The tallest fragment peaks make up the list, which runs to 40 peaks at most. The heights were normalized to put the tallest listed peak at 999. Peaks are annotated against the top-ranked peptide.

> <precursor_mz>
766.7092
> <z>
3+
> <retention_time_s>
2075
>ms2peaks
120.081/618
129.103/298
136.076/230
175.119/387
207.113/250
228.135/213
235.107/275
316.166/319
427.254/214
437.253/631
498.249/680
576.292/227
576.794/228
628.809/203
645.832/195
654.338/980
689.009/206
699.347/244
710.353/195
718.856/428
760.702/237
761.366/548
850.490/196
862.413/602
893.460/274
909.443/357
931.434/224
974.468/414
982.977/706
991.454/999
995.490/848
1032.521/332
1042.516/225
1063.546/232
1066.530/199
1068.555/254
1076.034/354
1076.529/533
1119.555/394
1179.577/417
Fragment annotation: immonium F 120.081 | immonium Y 136.076 | y(1) 175.119 | a(2) 207.113 | b(2) 235.107 | b(3)-H2O 316.166 | y(3) 437.253 | y(9)++ 628.809 | b(10)-NH3++ 645.832 | b(10)++ 654.338 | y(5) 699.347 | b(11)-NH3++ 710.353 | b(11)++ 718.856 | prec-H2O+++ 760.702 | y(6) 862.413 | y(13)++ 909.443 | b(14)++ 931.434 | y(14)-NH3++ 974.468 | y(14)++ 982.977 | y(7) 991.454 | y(15)++ 1032.521 | b(8) 1042.516 | y(16)++ 1076.034 | y(16)++ isotope 1076.529 | y(8) 1119.555 | b(9) 1179.577
Peptide: FSVFYRNQHKEYFDYVR
P(correct): 0.99
Modifications: none
Monoisotopic mass: 2297.1018 Da
Precursor mass error: +1.7 ppm
Matched intensity: 70%
Cleavages seen: 11 of 16
Protein: Phytanoyl-CoA hydroxylase-interacting protein-like (PHYHIPL, Q96FC7)
Position in protein: 183-199
Taxon: Homo sapiens
Neutral mass: 2297.106 Da
Residues the ladder does not order: Y5-Q8, F13-D14, Y15-V16

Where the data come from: Organism: Homo sapiens. Digestion protease: trypsin. Ion dissociation was performed by HCD.